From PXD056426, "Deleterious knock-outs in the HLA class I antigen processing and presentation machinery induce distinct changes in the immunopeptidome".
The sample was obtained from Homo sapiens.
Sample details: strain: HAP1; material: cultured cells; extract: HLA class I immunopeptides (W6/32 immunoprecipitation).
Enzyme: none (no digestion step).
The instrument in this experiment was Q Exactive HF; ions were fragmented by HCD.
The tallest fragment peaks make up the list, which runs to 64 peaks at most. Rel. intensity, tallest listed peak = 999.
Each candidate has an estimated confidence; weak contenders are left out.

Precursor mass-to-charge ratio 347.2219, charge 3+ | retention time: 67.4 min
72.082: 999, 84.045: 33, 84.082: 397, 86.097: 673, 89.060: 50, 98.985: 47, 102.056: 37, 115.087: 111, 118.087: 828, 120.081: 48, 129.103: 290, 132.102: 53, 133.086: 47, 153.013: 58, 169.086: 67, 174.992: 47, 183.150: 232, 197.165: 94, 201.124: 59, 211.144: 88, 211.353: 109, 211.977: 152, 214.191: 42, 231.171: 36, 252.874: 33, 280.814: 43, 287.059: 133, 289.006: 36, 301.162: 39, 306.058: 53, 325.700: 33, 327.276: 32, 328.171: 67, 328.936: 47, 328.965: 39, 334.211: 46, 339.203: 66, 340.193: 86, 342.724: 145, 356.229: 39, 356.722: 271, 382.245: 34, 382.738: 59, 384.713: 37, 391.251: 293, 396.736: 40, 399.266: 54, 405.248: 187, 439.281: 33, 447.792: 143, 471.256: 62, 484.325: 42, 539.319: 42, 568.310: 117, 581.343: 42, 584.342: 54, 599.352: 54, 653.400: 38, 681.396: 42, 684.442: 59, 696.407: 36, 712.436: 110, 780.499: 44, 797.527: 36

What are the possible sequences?
* KINKDLPLV	confident, 99%

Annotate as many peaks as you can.
V immonium (72.082), K-NH3 immonium (84.082), L/I immonium (86.097), y1 (118.087), internal LP-CO (183.150), internal LP (211.144), a2 (214.191), y2 (231.171), b3-NH3 (339.203), b3 (356.229), b6^2 (356.722), b7-NH3^2 (396.736), b7^2 (405.248), internal INKD (471.256), b4 (484.325), b5-H2O (581.343), b5 (599.352), a6 (684.442), b6 (712.436)

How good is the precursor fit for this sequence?
The error is +0.1 ppm relative to the theoretical m/z of 347.2219.

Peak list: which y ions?
y1 and y2.